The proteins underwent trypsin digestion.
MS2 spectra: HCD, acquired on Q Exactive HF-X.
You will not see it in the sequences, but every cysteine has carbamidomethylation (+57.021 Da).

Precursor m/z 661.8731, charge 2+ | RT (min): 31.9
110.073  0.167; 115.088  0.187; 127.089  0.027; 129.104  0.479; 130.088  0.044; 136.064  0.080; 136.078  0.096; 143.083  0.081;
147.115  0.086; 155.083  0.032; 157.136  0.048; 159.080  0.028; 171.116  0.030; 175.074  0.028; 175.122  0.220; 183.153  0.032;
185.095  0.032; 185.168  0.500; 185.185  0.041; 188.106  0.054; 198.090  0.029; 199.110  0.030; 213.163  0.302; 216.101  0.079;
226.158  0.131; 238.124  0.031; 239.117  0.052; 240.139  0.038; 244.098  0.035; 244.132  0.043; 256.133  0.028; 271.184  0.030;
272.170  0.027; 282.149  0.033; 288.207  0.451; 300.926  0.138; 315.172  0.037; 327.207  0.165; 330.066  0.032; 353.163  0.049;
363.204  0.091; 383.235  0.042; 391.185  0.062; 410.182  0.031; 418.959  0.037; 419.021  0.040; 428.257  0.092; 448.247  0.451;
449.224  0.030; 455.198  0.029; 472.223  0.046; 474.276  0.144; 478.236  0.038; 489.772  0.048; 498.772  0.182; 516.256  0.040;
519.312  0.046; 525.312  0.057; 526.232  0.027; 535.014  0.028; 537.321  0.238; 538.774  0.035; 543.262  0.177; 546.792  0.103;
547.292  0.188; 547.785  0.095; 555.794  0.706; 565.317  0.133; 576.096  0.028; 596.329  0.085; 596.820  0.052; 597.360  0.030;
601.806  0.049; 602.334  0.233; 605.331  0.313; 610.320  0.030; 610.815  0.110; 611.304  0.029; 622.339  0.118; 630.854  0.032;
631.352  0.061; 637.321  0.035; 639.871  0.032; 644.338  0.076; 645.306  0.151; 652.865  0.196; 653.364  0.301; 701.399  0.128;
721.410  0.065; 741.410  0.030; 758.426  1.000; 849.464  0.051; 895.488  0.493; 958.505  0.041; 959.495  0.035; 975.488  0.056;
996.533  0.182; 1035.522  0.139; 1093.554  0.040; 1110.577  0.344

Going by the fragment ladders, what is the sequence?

Neutral mass 1321.732 Da (precursor m/z 661.8731, 2+).

y series, C-terminal end first, starting from the mass of water plus a proton (19.018):
y1 175.122: +156.104 = R
y2 288.207: +113.085 = L/I
y ion 474.276: +186.069 = tentatively W, or A + D, or E + G, order unknown
y ion 602.334: +128.058 = Q
y ion 701.399: +99.065 = V
y ion 758.426: +57.027 = G
y ion 895.488: +137.062 = H
y ion 996.533: +101.045 = T
y ion 1110.577: +114.044 = N
MH+ minus the last y ion: 212.16 = tentatively L/I + V, order unknown

Take a proton (1.007) as the start and read the b series from the N-terminus:
b2 213.163: +212.156 = tentatively L/I + V, order unknown
b3 327.207: +114.044 = N
b4 428.257: +101.050 = T
b5 565.317: +137.060 = H
b6 622.339: +57.022 = G
b7 721.410: +99.071 = V
b8 849.464: +128.054 = Q

Together the steps give {212.156}NTHGVQ{186.069}LR, with each open stretch written as its mass. Each L may be isoleucine.

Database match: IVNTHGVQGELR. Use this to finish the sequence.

212.156 = IV (calculated 212.152)
186.069 = GE (calculated 186.064)
Its calculated mass is 1321.710 Da, and the precursor gives 1321.732.

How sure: 0.99
Interpreted peaks:
m/z 110.073: immonium H
m/z 175.122: y(1)
m/z 185.168: a(2)
m/z 188.106: int NT-CO
m/z 198.090: int NT-H2O
m/z 213.163: b(2)
m/z 216.101: int NT
m/z 239.117: int TH
m/z 271.184: y(2)-NH3
m/z 288.207: y(2)
m/z 315.172: int VNT
m/z 327.207: b(3)
m/z 353.163: int NTH
m/z 410.182: int NTHG
m/z 428.257: b(4)
m/z 448.247: y(8) 2+
m/z 474.276: y(4)
m/z 489.772: y(9)-H2O 2+
m/z 498.772: y(9) 2+
m/z 537.321: a(5)
m/z 546.792: y(10)-H2O 2+
m/z 555.794: y(10) 2+
m/z 565.317: b(5)
m/z 596.329: y(11)-H2O 2+
m/z 596.820: y(11)-NH3 2+
m/z 602.334: y(5)
m/z 605.331: y(11) 2+
m/z 622.339: b(6)
m/z 652.865: prec-H2O 2+
m/z 653.364: prec-NH3 2+
m/z 701.399: y(6)
m/z 721.410: b(7)
m/z 758.426: y(7)
m/z 849.464: b(8)
m/z 895.488: y(8)
m/z 996.533: y(9)
m/z 1093.554: y(10)-NH3
m/z 1110.577: y(10)